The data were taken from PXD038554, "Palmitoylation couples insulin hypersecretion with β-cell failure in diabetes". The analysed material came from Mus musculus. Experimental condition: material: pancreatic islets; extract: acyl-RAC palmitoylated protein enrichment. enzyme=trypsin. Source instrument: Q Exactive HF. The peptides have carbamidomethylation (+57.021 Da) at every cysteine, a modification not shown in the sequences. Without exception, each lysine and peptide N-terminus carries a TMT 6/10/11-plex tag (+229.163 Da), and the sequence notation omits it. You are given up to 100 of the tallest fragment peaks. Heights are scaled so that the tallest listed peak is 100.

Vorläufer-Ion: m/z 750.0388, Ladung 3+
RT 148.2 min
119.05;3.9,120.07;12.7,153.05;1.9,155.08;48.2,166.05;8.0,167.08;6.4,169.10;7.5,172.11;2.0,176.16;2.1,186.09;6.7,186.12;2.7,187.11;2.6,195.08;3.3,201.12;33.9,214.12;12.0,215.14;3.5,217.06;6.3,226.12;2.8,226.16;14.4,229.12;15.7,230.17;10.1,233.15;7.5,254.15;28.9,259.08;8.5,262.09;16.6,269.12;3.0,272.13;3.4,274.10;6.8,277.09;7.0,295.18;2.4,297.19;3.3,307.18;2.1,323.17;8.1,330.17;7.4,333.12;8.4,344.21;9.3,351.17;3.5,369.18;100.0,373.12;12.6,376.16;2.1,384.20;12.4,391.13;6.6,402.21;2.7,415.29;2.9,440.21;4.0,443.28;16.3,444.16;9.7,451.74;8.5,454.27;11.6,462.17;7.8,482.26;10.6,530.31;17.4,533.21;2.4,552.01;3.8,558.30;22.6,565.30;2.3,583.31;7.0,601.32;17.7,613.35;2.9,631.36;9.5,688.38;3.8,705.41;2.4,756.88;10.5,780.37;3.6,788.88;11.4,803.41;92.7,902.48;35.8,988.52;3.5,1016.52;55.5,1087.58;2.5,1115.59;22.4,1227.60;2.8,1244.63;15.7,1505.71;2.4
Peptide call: NVSTGDVNVEM[Oxidation]NAAPGVDLT
Conf.: 99%
Modified residues: oxidation on M11
Chemical formula: C90[13C]4H155N24[15N]O36S
Theoretical neutral mass: 2247.0892 Da
Neutral mass: 2247.095 Da
What each peak is: y1 120.07, y2-H2O 215.14, int(APG) 226.12, cleaved tag 230.17, y2 233.15, int(PGV) 254.15, int(GDV) 272.13, int(TGD) 274.10, y3-H2O 330.17, int(M[Oxidation]NA) 333.12, b1 344.21, int(PGVD) 369.18, int(EM[Oxidation]N-H2O) 373.12, int(VEM[Oxidation]) 376.16, int(EM[Oxidation]N) 391.13, a2 415.29, b2 443.28, int(EM[Oxidation]NA) 462.17, int(PGVDL) 482.26, b3 530.31, y6-H2O 583.31, y6 601.32, b4-H2O 613.35, b4 631.36, b5 688.38, b6 803.41, b7 902.48, b8 1016.52, b9 1115.59, b10-NH3 1227.60, b10 1244.63, b12 1505.71